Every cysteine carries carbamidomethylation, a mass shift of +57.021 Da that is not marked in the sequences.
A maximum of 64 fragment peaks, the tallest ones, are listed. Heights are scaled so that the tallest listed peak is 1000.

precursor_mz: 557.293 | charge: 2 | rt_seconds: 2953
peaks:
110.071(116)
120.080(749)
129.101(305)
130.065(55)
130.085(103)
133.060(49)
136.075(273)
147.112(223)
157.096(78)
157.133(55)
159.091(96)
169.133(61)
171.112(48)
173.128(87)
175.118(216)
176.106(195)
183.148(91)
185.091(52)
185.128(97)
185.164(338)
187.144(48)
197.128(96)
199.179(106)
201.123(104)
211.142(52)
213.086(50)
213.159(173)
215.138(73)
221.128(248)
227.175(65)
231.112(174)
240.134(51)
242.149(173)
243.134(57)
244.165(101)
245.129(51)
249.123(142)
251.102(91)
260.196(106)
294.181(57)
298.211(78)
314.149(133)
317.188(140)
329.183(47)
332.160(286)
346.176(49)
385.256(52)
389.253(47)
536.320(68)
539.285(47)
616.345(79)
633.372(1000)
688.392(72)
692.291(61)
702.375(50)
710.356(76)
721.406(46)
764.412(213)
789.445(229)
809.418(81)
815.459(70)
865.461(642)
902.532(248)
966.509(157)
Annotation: 175.12 y(1) +R, 389.25 y(3) +TL, 536.32 y(4) +F, 633.37 y(5) +P, 317.19 y(5)++, 764.41 y(6) +M, 865.46 y(7) +T, 966.51 y(8) +T, 249.12 b(2) +FT, 616.35 y(5)-NH3, 231.11 b(2)-H2O, 332.16 b(3)-H2O, 221.13 a(2), 187.14 internal TL-CO, 197.13 internal TL-H2O, 215.14 internal TL, 245.13 internal PF, 346.18 internal PFT, 120.08 immonium F
Leading candidate: FTTMPFTLR (99%)
Modified residues: none
Elemental formula: C52H80N12O13S
Cleavages seen: 7 of 8
Residues the ladder does not order: T7-L8

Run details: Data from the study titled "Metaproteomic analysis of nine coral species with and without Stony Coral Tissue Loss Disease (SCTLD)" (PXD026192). Recorded for this sample: organism: Dichocoenia stokesii; material: coral nubbin (tissue with skeleton). The proteins underwent trypsin digestion. Spectra were acquired on Orbitrap Fusion Lumos.